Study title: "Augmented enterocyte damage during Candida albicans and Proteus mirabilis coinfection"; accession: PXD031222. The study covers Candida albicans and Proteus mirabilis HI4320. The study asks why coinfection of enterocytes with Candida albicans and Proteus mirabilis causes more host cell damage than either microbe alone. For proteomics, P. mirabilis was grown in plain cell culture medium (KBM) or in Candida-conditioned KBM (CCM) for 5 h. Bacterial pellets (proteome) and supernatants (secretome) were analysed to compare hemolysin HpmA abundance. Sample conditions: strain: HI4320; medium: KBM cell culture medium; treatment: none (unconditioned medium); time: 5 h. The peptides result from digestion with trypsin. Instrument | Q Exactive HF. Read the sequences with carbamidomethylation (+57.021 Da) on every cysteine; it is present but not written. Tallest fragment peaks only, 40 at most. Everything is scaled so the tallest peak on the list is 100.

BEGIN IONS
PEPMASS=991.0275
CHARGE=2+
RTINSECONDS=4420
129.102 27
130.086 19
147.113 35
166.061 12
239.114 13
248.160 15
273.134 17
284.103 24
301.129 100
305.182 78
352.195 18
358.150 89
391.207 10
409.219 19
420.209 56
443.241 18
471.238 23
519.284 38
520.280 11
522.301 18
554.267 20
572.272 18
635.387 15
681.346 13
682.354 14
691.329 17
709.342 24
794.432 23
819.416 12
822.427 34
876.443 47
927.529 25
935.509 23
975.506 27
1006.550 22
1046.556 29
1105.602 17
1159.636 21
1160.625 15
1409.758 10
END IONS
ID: YHGITHLLAVGGGSVVDGTK
Match probability: 99%
Share of listed intensity explained: 88%
Bonds covered: 16 of 19
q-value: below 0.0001
Protein match: Iron-containing alcohol dehydrogenase (PMI0025, B4F2Z3)
Organism: Proteus mirabilis
Precursor neutral mass: 1980.040 Da
Fragment annotation:
y1-H2O 129.102
y1-NH3 130.086
y1 147.113
int(TH) 239.114
y2 248.160
a2 273.134
b2 301.129
y3 305.182
int(ITH) 352.195
b3 358.150
int(HGIT) 409.219
y4 420.209
a4 443.241
b4 471.238
y5 519.284
b5-H2O 554.267
b5 572.272
a6 681.346
b14 2+ 682.354
b6-H2O 691.329
b6 709.342
a7 794.432
y9 819.416
b7 822.427
y10 876.443
b8 935.509
y11 975.506
b9 1006.550
y12 1046.556
b10 1105.602
y13 1159.636
y15 1409.758